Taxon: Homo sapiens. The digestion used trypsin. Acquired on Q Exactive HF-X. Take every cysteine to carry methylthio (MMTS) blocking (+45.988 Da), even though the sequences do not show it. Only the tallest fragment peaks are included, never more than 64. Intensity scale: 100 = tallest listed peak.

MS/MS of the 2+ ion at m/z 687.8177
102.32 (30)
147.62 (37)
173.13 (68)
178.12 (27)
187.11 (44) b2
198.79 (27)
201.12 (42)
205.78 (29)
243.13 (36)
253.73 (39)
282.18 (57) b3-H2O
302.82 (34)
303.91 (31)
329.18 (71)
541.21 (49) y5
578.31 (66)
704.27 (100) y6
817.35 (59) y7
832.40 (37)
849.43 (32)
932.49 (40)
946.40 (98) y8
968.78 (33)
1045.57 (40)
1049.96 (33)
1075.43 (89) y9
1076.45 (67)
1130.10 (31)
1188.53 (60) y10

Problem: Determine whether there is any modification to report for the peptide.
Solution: Negative.

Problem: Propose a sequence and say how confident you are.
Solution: VSLEEIYSGCTK
Confidence: 99%
Could also be: none found

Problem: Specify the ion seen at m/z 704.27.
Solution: m/z 704.27 represents y6, namely the last 6 residues (YSGCTK), charge 1+.

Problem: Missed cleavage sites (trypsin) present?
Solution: None were missed.